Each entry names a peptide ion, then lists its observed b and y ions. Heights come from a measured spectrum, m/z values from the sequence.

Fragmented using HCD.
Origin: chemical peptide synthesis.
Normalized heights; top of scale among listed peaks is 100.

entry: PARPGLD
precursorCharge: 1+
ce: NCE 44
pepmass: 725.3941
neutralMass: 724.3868
mass_to_charge: [169.097, 247.129, 325.198, 401.203, 479.272, 557.304, 592.357]
y: [25, 12, 100, 66, 9, 8, 23]
ann: ["b2", "y2", "b3", "y4", "b5", "y5", "b6"]

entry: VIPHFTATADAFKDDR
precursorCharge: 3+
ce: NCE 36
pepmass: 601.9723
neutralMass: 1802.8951
mass_to_charge: [175.119, 213.160, 290.146, 340.672, 376.190, 405.173, 469.222, 519.746, 533.268, 555.265, 605.789, 679.323, 680.336, 751.373, 866.400, 937.437, 1038.485, 1109.522, 1210.570, 1357.638]
y: [100, 30, 100, 13, 33, 37, 11, 9, 59, 30, 33, 93, 67, 65, 64, 34, 29, 32, 41, 31]
ann: ["y1", "b2", "y2", "y5^2", "y6^2", "y3", "y8^2", "y9^2", "y4", "y10^2", "y11^2", "y12^2", "y5", "y6", "y7", "y8", "y9", "y10", "y11", "y12"]

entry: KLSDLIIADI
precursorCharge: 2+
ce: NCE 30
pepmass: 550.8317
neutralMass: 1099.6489
mass_to_charge: [132.102, 242.186, 247.129, 318.166, 392.252, 431.250, 444.245, 557.329, 670.413, 783.497, 854.535, 969.562]
y: [56, 5, 82, 13, 5, 8, 6, 20, 100, 54, 32, 59]
ann: ["y1", "b2", "y2", "y3", "b7^2", "y4", "b4", "b5", "b6", "b7", "b8", "b9"]

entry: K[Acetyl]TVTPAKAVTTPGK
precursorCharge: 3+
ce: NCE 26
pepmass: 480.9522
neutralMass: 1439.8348
mass_to_charge: [147.113, 204.134, 272.160, 285.168, 301.187, 301.679, 337.198, 371.229, 384.734, 401.245, 402.235, 420.253, 436.764, 469.787, 472.277, 485.290, 503.282, 520.311, 535.814, 569.329, 570.835, 585.348, 602.351, 635.872, 640.366, 647.872, 673.388, 768.461, 801.483, 839.499, 872.520, 938.567, 969.573, 1070.620, 1140.662]
y: [8, 5, 41, 1, 50, 2, 1, 12, 5, 17, 9, 30, 2, 8, 28, 100, 41, 3, 53, 3, 3, 100, 32, 84, 23, 2, 61, 4, 9, 7, 3, 1, 15, 3, 1]
ann: ["y1", "y2", "b2", "b5^2", "y3", "y6^2", "y7^2", "b3", "b7^2", "y8^2", "y4", "b8^2", "y9^2", "b9^2", "b4", "y10^2", "y5", "b10^2", "y11^2", "b5", "b11^2", "y12^2", "y6", "y13^2", "b6", "b13^2", "y7", "b7", "y8", "b8", "y9", "b9", "y10", "y11", "b11"]